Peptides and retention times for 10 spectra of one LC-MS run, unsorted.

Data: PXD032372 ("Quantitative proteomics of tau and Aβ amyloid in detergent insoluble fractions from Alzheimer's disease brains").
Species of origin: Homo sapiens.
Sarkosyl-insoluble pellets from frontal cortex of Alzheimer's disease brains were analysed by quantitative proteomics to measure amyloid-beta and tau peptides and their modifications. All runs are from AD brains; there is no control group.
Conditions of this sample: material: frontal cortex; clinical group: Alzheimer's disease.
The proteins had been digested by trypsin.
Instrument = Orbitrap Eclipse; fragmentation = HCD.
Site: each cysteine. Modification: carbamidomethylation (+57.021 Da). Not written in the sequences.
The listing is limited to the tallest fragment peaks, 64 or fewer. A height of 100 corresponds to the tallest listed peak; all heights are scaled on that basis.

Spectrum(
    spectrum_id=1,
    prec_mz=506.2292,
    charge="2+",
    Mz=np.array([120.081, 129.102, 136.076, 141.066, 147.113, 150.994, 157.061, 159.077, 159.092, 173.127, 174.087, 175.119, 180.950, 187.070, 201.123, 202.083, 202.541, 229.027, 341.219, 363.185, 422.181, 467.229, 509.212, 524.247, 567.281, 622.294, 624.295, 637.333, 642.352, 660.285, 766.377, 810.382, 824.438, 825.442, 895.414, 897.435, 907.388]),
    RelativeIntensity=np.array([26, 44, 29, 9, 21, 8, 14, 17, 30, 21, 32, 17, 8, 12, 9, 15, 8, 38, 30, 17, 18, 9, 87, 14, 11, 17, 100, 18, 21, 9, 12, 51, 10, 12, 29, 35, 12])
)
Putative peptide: NSWGGFSEK - 99%
Peak assignments: 120.081 (imm F), 129.102 (y1-H2O), 147.113 (y1), 159.092 (imm W), 174.087 (a2), 202.083 (b2), 363.185 (y3), 567.281 (y5), 624.295 (y6), 810.382 (y7)
Likely co-fragmented peptide: LTDHGLEEISSCR (3+), giving 175.119 (y1), 422.181 (y3), 467.229 (b4), 509.212 (y4), 524.247 (b5), 622.294 (y5), 637.333 (b6), 766.377 (b7), 895.414 (b8)
RT: 43.5 min

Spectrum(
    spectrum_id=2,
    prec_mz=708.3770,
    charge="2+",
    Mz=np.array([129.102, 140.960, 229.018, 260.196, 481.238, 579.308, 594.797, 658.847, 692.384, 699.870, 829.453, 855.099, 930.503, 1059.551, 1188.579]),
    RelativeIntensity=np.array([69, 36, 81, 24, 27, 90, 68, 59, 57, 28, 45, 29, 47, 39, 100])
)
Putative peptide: VKEETHITTTTR - 99%
Peak assignments: 481.238 (int ETHI), 579.308 (y5), 594.797 (y10++), 658.847 (y11++), 692.384 (y6), 699.870 (precursor-NH3++), 829.453 (y7), 930.503 (y8), 1059.551 (y9), 1188.579 (y10)
RT: 19.5 min

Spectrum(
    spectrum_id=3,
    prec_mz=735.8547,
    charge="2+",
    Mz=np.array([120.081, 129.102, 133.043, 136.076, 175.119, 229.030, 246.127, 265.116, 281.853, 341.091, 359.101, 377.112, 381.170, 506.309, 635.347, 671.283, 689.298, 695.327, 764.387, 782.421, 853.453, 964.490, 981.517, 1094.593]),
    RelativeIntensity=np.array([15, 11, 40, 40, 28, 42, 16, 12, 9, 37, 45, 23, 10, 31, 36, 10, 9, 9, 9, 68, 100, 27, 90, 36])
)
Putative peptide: ESCLQAFEAFLR - 99%
Peak assignments: 120.081 (imm F), 133.043 (imm C(cam)), 175.119 (y1), 359.101 (b3-H2O), 377.112 (b3), 506.309 (y4), 635.347 (y5), 671.283 (b6-H2O), 689.298 (b6), 782.421 (y6), 853.453 (y7), 964.490 (y8-NH3), 981.517 (y8), 1094.593 (y9)
RT: 103.5 min

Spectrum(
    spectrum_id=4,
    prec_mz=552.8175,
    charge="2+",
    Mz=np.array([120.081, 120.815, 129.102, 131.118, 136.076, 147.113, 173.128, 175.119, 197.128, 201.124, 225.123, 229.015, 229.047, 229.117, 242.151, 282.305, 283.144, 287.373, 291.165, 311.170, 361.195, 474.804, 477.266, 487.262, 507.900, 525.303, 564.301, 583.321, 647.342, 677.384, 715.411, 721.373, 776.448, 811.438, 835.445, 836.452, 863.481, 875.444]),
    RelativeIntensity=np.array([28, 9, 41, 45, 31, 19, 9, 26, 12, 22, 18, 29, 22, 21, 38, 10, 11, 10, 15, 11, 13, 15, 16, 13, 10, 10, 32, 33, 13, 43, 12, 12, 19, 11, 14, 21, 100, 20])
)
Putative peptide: LQSVLSSVGSK - 99%
Peak assignments: 129.102 (y1-H2O), 147.113 (y1), 173.128 (int LS-CO), 201.124 (int LS), 225.123 (b2-NH3), 242.151 (b2), 291.165 (y3), 311.170 (b3-H2O), 477.266 (y5), 487.262 (y10-H2O++), 564.301 (y6), 677.384 (y7), 715.411 (b7), 776.448 (y8), 863.481 (y9)
RT: 47.7 min

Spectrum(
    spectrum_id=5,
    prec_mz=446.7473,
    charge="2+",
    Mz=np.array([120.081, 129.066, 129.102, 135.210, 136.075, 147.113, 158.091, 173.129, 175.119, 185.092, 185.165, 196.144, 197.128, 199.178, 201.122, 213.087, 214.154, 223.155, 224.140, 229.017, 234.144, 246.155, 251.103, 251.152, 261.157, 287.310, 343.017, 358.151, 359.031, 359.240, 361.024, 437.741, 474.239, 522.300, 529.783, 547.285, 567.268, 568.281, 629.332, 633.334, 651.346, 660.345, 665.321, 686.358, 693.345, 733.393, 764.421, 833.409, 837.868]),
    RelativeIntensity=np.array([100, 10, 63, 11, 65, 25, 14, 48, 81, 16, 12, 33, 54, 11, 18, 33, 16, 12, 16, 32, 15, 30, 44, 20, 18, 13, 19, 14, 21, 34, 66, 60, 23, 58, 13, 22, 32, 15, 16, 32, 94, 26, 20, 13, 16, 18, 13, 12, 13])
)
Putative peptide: QLEYLAR - 99%
Peak assignments: 136.075 (imm Y), 158.091 (y1-NH3), 175.119 (y1), 214.154 (a2), 224.140 (b2-H2O), 246.155 (y2), 359.240 (y3), 437.741 (precursor-H2O++), 522.300 (y4), 629.332 (b5-H2O), 633.334 (y5-H2O), 651.346 (y5), 764.421 (y6)
RT: 43.2 min

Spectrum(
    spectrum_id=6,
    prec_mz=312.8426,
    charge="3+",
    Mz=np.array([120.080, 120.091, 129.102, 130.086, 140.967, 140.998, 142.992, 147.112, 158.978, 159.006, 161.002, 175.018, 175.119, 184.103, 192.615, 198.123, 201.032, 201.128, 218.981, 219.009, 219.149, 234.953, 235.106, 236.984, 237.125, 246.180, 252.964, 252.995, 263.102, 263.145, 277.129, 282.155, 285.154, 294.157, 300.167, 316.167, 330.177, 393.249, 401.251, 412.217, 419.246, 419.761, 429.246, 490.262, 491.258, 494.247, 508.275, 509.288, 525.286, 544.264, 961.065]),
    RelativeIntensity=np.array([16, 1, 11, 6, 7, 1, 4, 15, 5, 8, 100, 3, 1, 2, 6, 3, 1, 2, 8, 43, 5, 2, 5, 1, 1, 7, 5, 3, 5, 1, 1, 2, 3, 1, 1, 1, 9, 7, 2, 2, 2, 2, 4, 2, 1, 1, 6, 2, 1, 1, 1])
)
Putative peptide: KSNVDFVK - 99%
Peak assignments: 120.080 (imm F), 129.102 (y1-H2O), 130.086 (y1-NH3), 147.112 (y1), 198.123 (b2-H2O), 246.180 (y2), 330.177 (b3), 393.249 (y3), 401.251 (a4), 412.217 (b4-NH3), 429.246 (b4), 490.262 (y4-H2O), 508.275 (y4), 544.264 (b5)
RT: 23.7 min

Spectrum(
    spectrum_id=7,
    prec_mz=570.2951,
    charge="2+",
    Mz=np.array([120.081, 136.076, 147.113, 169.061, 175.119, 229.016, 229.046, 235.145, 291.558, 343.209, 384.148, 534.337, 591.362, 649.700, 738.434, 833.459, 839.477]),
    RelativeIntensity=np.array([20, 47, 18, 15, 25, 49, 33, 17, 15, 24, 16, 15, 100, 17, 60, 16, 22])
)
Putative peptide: EGNTFGFVIR - 99%
Peak assignments: 120.081 (imm F), 169.061 (b2-H2O), 175.119 (y1), 384.148 (b4-H2O), 534.337 (y4), 591.362 (y5), 738.434 (y6), 839.477 (y7)
RT: 75.8 min

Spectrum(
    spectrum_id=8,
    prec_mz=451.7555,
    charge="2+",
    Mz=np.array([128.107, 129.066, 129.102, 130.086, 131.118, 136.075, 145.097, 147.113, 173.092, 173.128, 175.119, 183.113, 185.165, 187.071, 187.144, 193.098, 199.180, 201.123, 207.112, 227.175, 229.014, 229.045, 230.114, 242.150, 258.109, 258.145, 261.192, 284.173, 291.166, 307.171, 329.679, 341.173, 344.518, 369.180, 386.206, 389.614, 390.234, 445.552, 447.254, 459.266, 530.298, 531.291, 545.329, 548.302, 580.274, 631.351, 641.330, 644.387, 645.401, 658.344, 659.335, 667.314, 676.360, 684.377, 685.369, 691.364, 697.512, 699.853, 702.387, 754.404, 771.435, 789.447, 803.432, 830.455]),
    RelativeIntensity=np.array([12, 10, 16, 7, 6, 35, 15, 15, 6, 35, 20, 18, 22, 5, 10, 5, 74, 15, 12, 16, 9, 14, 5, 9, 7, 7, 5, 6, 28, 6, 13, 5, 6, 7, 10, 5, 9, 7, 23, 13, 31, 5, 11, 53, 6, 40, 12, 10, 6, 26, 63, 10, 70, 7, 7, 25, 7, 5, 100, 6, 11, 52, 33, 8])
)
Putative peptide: VTATANLGR - 99%
Peak assignments: 173.128 (a2), 175.119 (y1), 183.113 (b2-H2O), 201.123 (b2), 307.171 (y6-H2O++), 459.266 (y4), 530.298 (y5), 631.351 (y6), 684.377 (y7-H2O), 702.387 (y7), 803.432 (y8)
Likely co-fragmented peptide: ILQTGVGSK (2+), giving 147.113 (y1), 227.175 (b2), 291.166 (y3), 390.234 (y4), 447.254 (y5), 548.302 (y6), 676.360 (y7), 789.447 (y8)
RT: 27.3 min

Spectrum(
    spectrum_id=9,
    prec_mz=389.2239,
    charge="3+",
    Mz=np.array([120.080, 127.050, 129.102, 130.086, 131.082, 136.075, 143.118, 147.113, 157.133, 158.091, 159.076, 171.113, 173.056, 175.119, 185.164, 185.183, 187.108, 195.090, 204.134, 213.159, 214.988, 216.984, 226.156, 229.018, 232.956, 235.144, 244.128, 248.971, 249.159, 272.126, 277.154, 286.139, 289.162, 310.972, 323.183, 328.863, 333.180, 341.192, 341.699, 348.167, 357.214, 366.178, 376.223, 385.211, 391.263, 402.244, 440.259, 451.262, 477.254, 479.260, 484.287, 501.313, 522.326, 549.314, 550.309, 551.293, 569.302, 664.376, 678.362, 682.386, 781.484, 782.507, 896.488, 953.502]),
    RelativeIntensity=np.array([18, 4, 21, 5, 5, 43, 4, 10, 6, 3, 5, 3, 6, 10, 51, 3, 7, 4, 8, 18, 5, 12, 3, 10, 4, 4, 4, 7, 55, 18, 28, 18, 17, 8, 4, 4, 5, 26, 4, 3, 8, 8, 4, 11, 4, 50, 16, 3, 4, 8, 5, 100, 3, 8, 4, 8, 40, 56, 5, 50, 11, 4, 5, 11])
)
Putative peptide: VLGDVIEVHGK - 99%
Peak assignments: 129.102 (y1-H2O), 130.086 (y1-NH3), 147.113 (y1), 185.164 (a2), 187.108 (y2-NH3), 204.134 (y2), 213.159 (b2), 272.126 (int GDV), 286.139 (int LGD), 323.183 (y3-H2O), 333.180 (y6-NH3++), 341.192 (y3), 341.699 (y6++), 348.167 (int EVH-H2O), 357.214 (a4), 366.178 (int EVH), 385.211 (b4), 440.259 (y4), 477.254 (y9++), 479.260 (int IEVH), 551.293 (y5-H2O), 569.302 (y5), 664.376 (y6-H2O), 682.386 (y6), 896.488 (y8), 953.502 (y9)
Likely co-fragmented peptide: IYVLGGR (2+), giving 175.119 (y1), 277.154 (b2), 289.162 (y3), 376.223 (b3), 402.244 (y4), 501.313 (y5)
RT: 46.8 min

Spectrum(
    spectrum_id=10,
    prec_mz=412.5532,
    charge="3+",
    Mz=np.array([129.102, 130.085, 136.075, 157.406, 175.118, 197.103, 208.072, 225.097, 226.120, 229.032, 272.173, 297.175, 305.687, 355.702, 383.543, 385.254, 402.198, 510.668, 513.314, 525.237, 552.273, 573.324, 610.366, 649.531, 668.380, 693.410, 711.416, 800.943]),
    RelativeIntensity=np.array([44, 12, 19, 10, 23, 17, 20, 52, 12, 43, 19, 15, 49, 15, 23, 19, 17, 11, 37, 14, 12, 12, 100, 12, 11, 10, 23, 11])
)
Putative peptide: SHDGKTPQLPR - 99%
Peak assignments: 175.118 (y1), 197.103 (a2), 225.097 (b2), 226.120 (int PQ), 272.173 (y2), 297.175 (y5-NH3++), 305.687 (y5++), 383.543 (y10+++), 385.254 (y3), 402.198 (int DGKT), 513.314 (y4), 525.237 (b5), 610.366 (y5), 693.410 (y6-H2O), 711.416 (y6)
RT: 21.6 min